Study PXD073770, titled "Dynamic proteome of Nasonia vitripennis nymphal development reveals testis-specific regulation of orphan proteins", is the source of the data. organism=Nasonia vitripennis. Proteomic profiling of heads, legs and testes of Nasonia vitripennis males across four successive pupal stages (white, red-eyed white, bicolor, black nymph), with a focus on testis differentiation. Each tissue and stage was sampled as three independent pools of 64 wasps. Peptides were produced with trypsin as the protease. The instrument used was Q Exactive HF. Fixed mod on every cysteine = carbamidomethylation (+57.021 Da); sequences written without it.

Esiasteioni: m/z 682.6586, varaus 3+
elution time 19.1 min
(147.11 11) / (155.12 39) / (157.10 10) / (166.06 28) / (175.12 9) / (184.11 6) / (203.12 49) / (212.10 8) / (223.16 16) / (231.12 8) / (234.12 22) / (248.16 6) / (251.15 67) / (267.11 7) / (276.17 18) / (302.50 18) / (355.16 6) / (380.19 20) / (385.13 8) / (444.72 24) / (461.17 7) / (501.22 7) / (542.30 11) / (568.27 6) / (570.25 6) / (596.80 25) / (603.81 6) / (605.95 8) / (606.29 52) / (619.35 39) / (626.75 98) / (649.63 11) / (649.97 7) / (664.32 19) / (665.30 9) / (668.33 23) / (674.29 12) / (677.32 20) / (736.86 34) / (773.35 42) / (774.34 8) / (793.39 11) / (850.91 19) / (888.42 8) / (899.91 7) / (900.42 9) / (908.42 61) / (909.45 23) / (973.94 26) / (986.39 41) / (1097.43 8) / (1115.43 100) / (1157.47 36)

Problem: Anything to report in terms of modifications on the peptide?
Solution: No modifications to list.

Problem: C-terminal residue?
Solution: Lysine, i.e. K.

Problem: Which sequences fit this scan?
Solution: VMDDIHEGTRQEATNTTK [firm, 99%]

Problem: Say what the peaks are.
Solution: 147.11 (y1 +K), 248.16 (y2 +T), 603.81 (y11^2+), 668.33 (y12^2+ +E), 736.86 (y13^2+ +H), 793.39 (y14^2+ +I), 850.91 (y15^2+ +D), 908.42 (y16^2+ +D), 605.95 (y16^3+), 973.94 (y17^2+ +M), 649.63 (y17^3+), 231.12 (b2 +VM), 461.17 (b4 +DD), 899.91 (b16^2+), 203.12 (a2), 900.42 (b16^2+ isotope)
Probable second peptide in the scan: IHECEEYETR (2+, m/z 683.29): 175.12 (y1), 251.15 (b2), 276.17 (y2), 380.19 (b3), 568.27 (y4), 986.39 (y7), 1115.43 (y8)